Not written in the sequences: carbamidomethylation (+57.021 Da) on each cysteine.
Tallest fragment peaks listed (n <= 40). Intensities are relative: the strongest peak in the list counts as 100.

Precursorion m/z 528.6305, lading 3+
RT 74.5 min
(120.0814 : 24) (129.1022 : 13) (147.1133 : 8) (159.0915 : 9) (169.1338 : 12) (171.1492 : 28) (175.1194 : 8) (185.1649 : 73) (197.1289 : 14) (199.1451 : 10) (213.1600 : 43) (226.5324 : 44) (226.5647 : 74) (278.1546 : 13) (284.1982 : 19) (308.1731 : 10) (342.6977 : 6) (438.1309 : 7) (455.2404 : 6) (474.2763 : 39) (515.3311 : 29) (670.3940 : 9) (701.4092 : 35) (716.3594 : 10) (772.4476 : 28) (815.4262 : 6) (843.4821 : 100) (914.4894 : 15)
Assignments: immonium F = 120.0814 | y1-H2O = 129.1022 | y1 = 147.1133 | a2 = 171.1492 | b2 = 199.1451 | y2 = 278.1546 | int GLH = 308.1731 | int GLHF = 455.2404 | y4 = 474.2763 | y6 = 670.3940 | b8 = 914.4894
Sequences that fit:
1. VVGLHFFNPVPVMK (strong)
PTMs: none
Chemical formula: C77H118N18O16S
Precursor mass error: +0.2 ppm
Explained intensity: 25%
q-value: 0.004
Probable second peptide in the scan: LVAAWGGLLR [z=2] - y1 = 175.1194 | b2 = 213.1600 | b3 = 284.1982 | y5 = 515.3311 | y6 = 701.4092 | y7 = 772.4476 | y8 = 843.4821

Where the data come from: Sample: Fomitopsis pinicola. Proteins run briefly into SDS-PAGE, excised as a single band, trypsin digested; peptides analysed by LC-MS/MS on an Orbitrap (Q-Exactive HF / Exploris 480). The peptides come from proteins digested with trypsin. The data come from Orbitrap Exploris 480.